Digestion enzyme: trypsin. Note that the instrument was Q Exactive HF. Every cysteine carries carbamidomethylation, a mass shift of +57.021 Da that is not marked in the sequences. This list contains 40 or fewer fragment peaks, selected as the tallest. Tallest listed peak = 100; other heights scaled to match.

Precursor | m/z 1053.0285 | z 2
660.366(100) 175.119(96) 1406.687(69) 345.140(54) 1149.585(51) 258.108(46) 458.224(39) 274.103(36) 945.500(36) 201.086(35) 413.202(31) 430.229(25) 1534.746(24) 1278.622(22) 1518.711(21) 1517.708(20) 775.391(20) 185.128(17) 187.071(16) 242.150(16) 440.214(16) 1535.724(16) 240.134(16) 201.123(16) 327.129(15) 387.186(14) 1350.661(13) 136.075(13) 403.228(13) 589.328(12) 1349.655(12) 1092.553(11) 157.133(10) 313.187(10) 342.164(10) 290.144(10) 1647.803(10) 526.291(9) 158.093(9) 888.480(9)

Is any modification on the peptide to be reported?
No modification to report.

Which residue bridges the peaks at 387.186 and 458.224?
Gap: 71.038 | Match: alanine (A) | Residue mass: 71.037

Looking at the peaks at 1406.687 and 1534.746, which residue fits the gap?
The match is glutamine (Q): gap 128.059, residue mass 128.059.

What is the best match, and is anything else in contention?
LSGEALQGAEGFGIDASVLDR (high)

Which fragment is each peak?
mz,ion
157.133,int AL-CO
158.093,y1-NH3
175.119,y1
185.128,int AL
187.071,int GE
201.086,int EA
201.123,b2
240.134,b3-H2O
242.150,int LQ
258.108,int GEA
274.103,int SGE
290.144,y2
313.187,int ALQ
345.140,int SGEA
387.186,b4
403.228,y3
430.229,a5
440.214,b5-H2O
458.224,b5
589.328,y5
660.366,y6
775.391,y7
888.480,y8
945.500,y9
1092.553,y10
1149.585,y11
1278.622,y12
1349.655,y13
1350.661,y13 M+1
1406.687,y14
1517.708,y15-NH3
1518.711,y15-NH3 M+1
1534.746,y15

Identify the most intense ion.
Assignment for m/z 660.366: y6, i.e. the last 6 residues (ASVLDR), charge 1+.

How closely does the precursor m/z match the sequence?
The error is -0.6 ppm relative to the theoretical m/z of 1053.0291.

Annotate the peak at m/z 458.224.
m/z 458.224 corresponds to b5, i.e. the first 5 residues (LSGEA), charge 1+.